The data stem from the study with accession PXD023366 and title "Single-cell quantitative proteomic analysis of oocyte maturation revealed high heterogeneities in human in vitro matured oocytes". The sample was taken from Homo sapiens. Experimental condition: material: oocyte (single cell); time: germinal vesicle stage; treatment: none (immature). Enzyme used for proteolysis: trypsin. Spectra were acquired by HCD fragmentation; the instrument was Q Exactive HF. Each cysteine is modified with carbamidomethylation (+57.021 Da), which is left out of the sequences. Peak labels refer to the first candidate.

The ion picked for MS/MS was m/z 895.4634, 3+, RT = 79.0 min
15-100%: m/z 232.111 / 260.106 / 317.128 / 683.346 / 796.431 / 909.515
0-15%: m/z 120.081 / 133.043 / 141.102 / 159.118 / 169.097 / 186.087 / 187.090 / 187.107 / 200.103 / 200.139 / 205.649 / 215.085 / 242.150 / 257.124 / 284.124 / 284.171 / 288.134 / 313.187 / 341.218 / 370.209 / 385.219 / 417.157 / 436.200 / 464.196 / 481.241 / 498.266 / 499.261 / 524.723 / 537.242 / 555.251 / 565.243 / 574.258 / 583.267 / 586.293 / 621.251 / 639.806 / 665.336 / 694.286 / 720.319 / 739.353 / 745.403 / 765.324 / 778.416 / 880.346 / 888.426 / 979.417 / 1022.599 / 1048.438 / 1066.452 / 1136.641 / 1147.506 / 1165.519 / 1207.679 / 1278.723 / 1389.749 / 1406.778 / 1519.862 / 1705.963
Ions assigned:
ion	m/z
y2	284.171
y3	385.219
y4	499.261
y5	586.293
y6	683.346
y7	796.431
y8	909.515
y9	1022.599
y10	1136.641
y11	1207.679
y12	1278.723
y13	1406.778
y14	1519.862
y16	1705.963
b2	260.106
b3	317.128
b4	464.196
b5	565.243
b6	694.286
b7	765.324
b8	880.346
b9	979.417
b10	1066.452
b11	1165.519
y6-H2O	665.336
y7-H2O	778.416
y13-NH3	1389.749
b10-H2O	1048.438
b11-H2O	1147.506
a1	133.043
a2	232.111
a4	436.200
int. VS-H2O	169.097
int. AN	186.087
int. VS	187.107
int. QA	200.103
int. LQ	242.150
int. AAN	257.124
int. LQA	313.187
int. VLQ	341.218
int. AANI	370.209
int. PSNTH	537.242
Imm-F	120.081
Proposed peptide: CVGFTEADVSVLQAANILLPSNTHK
Probability correct: 99%
Molecular formula: C117H190N32O38S
Monoisotopic mass: 2683.3640 Da
Precursor error: +1.6 ppm
Backbone bonds with an ion: 22 of 24
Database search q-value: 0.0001
Species: Homo sapiens
Order taken from the database: C1-V2, H24-K25